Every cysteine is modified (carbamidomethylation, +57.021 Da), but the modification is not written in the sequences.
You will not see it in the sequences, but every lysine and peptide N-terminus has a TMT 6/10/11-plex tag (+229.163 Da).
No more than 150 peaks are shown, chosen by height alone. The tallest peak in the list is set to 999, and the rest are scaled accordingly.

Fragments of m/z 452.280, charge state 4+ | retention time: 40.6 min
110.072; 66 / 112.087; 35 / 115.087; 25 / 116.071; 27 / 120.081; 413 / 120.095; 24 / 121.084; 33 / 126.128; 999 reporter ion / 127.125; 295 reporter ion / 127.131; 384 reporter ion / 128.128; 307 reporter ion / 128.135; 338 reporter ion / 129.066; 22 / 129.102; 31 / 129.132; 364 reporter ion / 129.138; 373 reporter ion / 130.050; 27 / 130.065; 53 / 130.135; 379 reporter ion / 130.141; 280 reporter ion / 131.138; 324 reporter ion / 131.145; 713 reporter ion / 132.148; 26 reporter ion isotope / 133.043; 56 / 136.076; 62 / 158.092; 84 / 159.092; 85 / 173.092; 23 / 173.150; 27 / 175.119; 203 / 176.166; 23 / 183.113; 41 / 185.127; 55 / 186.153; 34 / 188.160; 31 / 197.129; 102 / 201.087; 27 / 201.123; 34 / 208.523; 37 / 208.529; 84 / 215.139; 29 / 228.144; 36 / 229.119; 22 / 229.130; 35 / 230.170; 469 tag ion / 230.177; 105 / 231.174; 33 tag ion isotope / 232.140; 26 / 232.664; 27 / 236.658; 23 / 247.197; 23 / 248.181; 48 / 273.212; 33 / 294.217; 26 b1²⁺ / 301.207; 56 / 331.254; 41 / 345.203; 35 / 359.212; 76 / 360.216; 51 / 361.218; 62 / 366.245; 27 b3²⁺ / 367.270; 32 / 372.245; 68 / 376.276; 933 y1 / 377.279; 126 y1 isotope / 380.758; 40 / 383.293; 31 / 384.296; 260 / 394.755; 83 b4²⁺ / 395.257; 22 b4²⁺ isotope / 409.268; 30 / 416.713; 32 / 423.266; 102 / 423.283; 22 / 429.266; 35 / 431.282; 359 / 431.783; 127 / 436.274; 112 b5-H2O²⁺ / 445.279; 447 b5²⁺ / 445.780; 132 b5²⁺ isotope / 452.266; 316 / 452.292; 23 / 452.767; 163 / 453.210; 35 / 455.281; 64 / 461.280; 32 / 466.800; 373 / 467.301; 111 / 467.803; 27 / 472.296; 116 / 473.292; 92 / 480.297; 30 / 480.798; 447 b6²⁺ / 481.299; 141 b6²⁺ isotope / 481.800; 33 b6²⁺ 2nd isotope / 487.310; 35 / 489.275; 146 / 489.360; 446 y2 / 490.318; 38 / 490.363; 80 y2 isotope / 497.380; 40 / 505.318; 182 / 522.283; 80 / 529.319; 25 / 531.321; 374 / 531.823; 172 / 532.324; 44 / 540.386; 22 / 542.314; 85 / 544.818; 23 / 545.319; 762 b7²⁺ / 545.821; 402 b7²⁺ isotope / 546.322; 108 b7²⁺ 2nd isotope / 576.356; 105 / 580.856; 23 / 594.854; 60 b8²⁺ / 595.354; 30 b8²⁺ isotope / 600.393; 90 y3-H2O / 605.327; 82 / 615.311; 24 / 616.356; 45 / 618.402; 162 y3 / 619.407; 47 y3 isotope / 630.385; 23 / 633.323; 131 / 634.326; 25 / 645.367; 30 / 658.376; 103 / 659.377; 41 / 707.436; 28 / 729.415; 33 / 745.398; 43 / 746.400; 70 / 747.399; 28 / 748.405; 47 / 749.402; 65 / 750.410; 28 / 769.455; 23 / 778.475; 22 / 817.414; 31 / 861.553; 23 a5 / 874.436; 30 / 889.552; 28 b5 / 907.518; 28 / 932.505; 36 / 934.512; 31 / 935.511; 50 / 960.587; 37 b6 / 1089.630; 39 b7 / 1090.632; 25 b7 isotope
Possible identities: {"KGSGTAEVELK": 0.99}
Mods: only the fixed ones | Molecular formula: C71[13C]12H143N16[15N]3O24 | Calculated mass: 1805.0867 Da | Backbone bonds with an ion: 9 of 10 | Organism: Homo sapiens | Specificity: one end was not made by the enzyme

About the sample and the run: Organism of origin: Homo sapiens. Sample conditions: run type: fraction series; material: cells; fraction: 4. Digestion of the proteins employed trypsin. Run on Q Exactive HF, fragmented with HCD.